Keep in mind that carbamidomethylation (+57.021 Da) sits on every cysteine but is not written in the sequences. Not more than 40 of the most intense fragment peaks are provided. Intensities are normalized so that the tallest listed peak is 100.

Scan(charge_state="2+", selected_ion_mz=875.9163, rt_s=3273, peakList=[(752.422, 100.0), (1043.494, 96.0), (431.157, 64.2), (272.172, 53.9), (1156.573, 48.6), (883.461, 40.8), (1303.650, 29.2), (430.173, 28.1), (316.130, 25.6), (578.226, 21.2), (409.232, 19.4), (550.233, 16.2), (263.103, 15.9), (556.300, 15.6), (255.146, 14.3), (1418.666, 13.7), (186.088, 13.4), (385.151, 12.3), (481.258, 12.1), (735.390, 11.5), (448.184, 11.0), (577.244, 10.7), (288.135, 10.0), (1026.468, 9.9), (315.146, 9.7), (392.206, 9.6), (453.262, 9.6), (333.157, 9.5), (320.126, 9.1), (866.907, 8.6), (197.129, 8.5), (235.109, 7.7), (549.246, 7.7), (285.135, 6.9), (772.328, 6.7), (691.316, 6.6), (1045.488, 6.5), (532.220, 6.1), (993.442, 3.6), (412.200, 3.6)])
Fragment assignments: b2 (186.088), internal-PV (197.129), internal-FD-CO (235.109), y2-NH3 (255.146), internal-FD (263.103), y2 (272.172), internal-FH (285.135), b3-H2O (315.146), b3-NH3 (316.130), internal-GFD (320.126), b3 (333.157), y3-NH3 (392.206), y3 (409.232), b4-H2O (430.173), b4-NH3 (431.157), b4 (448.184), internal-PVFH (481.258), y4 (556.300), b5-H2O (577.244), b5-NH3 (578.226), b6-NH3 (691.316), y6-NH3 (735.390), y6 (752.422), parent-H2O++ (866.907), y7 (883.461), y8-NH3 (1026.468), y8 (1043.494), y9 (1156.573), y10 (1303.650), y11 (1418.666)
Proposed peptides:
* QGFDFLCMPVFHPR (confidence 99%)
PTMs: only the fixed ones
Chemical formula: C81H115N21O19S2
Calculated mass: 1749.8120 Da
Error: +3.5 ppm
Matched intensity: 90%
Bonds covered: 10 of 13
From protein: Protein arginine N-methyltransferase 5 (PRMT5, O14744)
Measured neutral mass: 1749.818 Da
Residues whose order the peaks leave open: Q1-G2, P9-V10, P13-R14

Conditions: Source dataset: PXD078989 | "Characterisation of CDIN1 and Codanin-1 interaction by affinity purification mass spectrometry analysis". organism=Homo sapiens. Conditions of this sample: strain: HUDEP-2. Digestion enzyme: trypsin. Data were collected with HCD fragmentation on Q Exactive.